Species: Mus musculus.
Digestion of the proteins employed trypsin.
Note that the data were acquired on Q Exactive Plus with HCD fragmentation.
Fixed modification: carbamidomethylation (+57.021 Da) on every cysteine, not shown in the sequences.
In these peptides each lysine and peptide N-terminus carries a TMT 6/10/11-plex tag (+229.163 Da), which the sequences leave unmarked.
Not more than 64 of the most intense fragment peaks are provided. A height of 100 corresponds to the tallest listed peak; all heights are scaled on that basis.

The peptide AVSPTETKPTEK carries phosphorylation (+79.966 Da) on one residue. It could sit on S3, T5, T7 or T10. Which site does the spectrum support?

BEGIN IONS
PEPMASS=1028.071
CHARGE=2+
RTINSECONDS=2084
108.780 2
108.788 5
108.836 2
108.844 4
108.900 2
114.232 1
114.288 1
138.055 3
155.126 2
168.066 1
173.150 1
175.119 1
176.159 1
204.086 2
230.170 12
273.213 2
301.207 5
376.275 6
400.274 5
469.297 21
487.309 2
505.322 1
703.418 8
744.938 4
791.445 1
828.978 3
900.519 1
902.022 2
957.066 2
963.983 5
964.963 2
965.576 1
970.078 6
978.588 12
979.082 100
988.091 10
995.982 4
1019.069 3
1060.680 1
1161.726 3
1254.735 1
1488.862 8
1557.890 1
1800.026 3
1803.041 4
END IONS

S3, not T5, is consistent with y9^2 at 744.938 and y9 at 1488.862. S3, not T7, is consistent with y9^2 at 744.938, y6 at 1161.726 and y9 at 1488.862. It is S3, and not T10, that fits y4 at 703.418, y9^2 at 744.938 and y9 at 1488.862. The residue carrying it is S3: AVS[Phospho]PTETKPTEK.

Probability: 0.99
Labelled peaks:
376.275,y1
505.322,y2
703.418,y4
1060.680,y5
1161.726,y6
1488.862,y9
744.938,y9^2
301.207,b1
400.274,b2
487.309,y2-H2O
1557.890,y10-H3PO4
828.978,y11-H3PO4^2
469.297,b3-H3PO4
1254.735,b8-H3PO4
791.445,b11-H3PO4^2
273.213,a1
979.082,prec-H3PO4^2
1019.069,prec-H2O^2
230.170,tag ion